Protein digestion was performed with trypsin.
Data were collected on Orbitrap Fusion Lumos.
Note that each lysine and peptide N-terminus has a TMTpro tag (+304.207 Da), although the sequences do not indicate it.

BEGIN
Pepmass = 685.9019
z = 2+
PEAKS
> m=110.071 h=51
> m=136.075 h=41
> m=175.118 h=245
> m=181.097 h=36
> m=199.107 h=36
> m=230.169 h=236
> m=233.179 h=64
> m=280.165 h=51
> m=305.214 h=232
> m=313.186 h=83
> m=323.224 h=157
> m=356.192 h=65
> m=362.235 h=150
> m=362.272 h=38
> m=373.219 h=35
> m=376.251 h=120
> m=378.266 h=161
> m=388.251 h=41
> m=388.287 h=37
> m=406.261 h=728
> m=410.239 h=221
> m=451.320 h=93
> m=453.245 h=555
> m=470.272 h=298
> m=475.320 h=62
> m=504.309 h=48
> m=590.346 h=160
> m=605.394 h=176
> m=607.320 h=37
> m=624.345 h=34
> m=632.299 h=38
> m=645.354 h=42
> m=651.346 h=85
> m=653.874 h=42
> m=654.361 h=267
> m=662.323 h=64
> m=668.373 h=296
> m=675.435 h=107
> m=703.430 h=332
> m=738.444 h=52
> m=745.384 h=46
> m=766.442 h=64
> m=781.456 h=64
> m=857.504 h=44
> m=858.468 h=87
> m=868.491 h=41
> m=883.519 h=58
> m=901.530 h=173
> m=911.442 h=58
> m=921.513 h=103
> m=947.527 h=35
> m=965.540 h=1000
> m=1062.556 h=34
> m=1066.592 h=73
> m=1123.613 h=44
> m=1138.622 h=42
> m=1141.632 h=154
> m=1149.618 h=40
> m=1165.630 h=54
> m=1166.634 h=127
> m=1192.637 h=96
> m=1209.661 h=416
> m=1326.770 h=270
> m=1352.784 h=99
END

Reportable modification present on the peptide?
The answer is no.

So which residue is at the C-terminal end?
It is arginine (R).

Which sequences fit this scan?
* TPSLPTPPTR	99%

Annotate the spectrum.
175.118,y1+
181.097,internal-PT-H2O
199.107,internal-PT
305.214,whole tag
356.192,y3-NH3+
373.219,y3+
378.266,a1+
406.261,b1+
453.245,y4-NH3+
470.272,y4+
475.320,a2+
590.346,b3+
651.346,y6-NH3+
668.373,y6+
675.435,a4+
703.430,b4+
781.456,y7+
868.491,y8+
883.519,b6-H2O+
901.530,b6+
947.527,y9-H2O+
965.540,y9+